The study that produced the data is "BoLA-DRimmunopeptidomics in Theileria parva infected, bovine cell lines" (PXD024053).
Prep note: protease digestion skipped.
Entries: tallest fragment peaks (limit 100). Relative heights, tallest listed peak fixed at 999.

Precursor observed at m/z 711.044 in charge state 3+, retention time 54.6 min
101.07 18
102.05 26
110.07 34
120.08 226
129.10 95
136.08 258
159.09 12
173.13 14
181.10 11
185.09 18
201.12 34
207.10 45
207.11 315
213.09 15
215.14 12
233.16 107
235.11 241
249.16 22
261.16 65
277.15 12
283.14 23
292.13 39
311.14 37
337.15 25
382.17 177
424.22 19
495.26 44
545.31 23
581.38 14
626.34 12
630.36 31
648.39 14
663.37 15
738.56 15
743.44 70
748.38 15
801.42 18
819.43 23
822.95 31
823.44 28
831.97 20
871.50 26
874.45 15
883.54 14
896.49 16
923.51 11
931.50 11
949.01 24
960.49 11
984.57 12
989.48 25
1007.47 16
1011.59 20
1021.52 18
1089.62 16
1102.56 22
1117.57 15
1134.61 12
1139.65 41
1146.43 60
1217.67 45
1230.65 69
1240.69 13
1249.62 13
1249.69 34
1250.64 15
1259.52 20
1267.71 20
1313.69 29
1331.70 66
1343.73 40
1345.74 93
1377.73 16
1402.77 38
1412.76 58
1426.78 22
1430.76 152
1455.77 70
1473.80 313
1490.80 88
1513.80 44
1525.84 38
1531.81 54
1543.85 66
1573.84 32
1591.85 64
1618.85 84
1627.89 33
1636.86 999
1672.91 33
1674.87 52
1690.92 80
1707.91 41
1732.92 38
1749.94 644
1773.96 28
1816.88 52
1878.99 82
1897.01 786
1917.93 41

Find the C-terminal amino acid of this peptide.
Serine, written S.

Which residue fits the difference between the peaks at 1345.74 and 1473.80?
That is a gap of 128.06, so it matches glutamine (Q) (residue mass 128.06).

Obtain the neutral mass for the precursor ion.
That works out to 2130.110 Da: (m/z − 1.00728) × 3.

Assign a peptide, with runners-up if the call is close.
AYFLYQQQGRLDKLTVTS [almost certain]

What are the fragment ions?
1636.86: y14; 1897.01: y16; 1749.94: y15; 207.11: a2; 1473.80: y13; 136.08: imm(Y); 235.11: b2; 120.08: imm(F); 382.17: b3; 233.16: internal FL-CO; 1345.74: y12; 1618.85: y14-H2O; 1878.99: y16-H2O; 1455.77: y13-H2O; 261.16: internal FL; 1217.67: y11; 207.10: y2; 495.26: b4; 292.13: internal YQ; 1732.92: y15-NH3; 311.14: internal YF; 201.12: internal TV; 949.01: y16 2+; 545.31: y10 2+; 283.14: internal YF-CO; 249.16: internal LY-CO; 424.22: internal YFL; 101.07: imm(Q); 1089.62: y10; 173.13: internal TV-CO; 648.39: y6; 215.14: internal LT; 277.15: internal LY

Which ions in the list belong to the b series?
b2, b3 and b4.

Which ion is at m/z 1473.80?
The m/z 1473.80 peak is y13, meaning the last 13 residues (QQQGRLDKLTVTS), charge 1+.

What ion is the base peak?
The peak at m/z 1636.86 belongs to y14, i.e. the last 14 residues (YQQQGRLDKLTVTS), charge 1+.